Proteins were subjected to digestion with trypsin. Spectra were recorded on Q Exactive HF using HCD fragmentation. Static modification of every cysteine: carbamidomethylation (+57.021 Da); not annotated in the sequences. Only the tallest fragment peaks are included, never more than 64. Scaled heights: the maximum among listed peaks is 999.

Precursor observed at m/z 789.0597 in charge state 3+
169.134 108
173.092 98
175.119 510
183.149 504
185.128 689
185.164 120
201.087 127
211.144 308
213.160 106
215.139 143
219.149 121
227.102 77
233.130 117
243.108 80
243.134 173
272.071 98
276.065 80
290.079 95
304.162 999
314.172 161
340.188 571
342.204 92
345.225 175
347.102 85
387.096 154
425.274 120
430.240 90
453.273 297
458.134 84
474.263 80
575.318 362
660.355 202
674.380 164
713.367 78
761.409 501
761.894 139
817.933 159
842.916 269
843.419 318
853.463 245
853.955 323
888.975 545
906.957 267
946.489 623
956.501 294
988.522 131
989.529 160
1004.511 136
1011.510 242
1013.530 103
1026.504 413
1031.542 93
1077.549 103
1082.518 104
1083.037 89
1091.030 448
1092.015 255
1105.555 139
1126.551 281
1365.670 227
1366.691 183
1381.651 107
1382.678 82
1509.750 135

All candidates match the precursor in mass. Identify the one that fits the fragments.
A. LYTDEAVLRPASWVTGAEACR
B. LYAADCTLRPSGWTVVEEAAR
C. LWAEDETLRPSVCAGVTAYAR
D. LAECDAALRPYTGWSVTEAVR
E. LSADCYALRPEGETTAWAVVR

Candidate D. b and y ions matched in the spectrum: 2 for A, 2 for B, 2 for C, 18 for D and 3 for E.

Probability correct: 99%
Identified fragments:
ion	m/z
y1 +R	175.119
y3 +AV	345.225
y4 +E	474.263
y5 +T	575.318
y6 +V	674.380
y7 +S	761.409
y9 +GW	1004.511
y10 +T	1105.555
y12 +PY	1365.670
y14++ +LR	817.933
y15++ +A	853.463
y16++ +A	888.975
y17++ +D	946.489
y18++ +C	1026.504
y19++ +E	1091.030
y20++ +A	1126.551
b2 +LA	185.128
b3 +E	314.172
y19-NH3++	1082.518
internal AE-CO	173.092
internal AE	201.087
internal EC-H2O	272.071
internal CD	276.065
internal EC	290.079
internal CDA	347.102